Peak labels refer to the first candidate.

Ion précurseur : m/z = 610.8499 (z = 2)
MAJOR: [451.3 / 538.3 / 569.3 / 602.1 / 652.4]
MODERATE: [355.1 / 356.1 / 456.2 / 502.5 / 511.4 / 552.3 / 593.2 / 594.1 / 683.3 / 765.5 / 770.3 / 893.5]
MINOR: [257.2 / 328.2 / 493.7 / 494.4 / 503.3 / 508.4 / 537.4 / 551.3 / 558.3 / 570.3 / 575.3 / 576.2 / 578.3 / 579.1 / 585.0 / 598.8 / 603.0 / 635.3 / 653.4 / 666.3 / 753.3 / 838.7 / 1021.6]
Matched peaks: 451.3 y1 | 538.3 y2 | 652.4 y3 | 765.5 y4 | 893.5 y5 | 1021.6 y6 | 511.4 y6 2+ | 575.3 y7 2+ | 328.2 b3 | 456.2 b4 | 569.3 b5 | 683.3 b6 | 770.3 b7 | 635.3 y3-NH3 | 502.5 y6-H2O 2+ | 551.3 b5-H2O | 552.3 b5-NH3 | 666.3 b6-NH3 | 753.3 b7-NH3 | 602.1 prec-H2O 2+ | 570.3 b5 isotope | 653.4 y3 isotope
ID: AQQQLNSK(tmtpro), very strong
Mods: a TMTpro tag on K8
Elemental formula: C45[13C]7H90N14[15N]2O17
Intensity explained: 74%
Taxon: Homo sapiens
Order not fixed by the main ion series: none

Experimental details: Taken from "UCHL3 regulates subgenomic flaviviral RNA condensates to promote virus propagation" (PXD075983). Species: Homo sapiens. Sample conditions: strain: HEK293; material: streptavidin pulldown of cell lysate; extract: biotinylated proteins (BASU proximity labelling, streptavidin enrichment); mixed conditions: ZIKV sfRNA-BoxB or control RNA motif, Zika virus or mock infection. The peptides result from digestion with trypsin. Tandem mass spectra were obtained on Q Exactive HF by means of CID fragmentation. Fragment tolerance: 0.5 m/z.